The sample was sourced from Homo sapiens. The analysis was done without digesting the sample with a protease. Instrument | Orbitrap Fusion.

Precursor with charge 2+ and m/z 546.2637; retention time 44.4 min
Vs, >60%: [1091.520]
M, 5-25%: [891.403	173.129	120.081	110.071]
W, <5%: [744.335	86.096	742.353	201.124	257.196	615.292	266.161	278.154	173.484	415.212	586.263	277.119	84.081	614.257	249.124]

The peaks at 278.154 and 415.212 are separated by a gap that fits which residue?
The residue mass of histidine (H) is 137.059, which matches the gap of 137.058.

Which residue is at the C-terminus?
Methionine, i.e. M.

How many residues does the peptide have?
The peptide is 9 residues long.

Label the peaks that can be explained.
y2 +KM	278.15
y3 +H	415.21
y5 +EA	615.29
y6 +E	744.34
y7 +F	891.40
b2 +SL	201.12
a2	173.13
parent	1091.52
Imm-K-NH3	84.08
Imm-L/I	86.10
Imm-H	110.07
Imm-F	120.08

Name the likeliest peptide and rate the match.
SLFEEAHKM
Conf.: 99%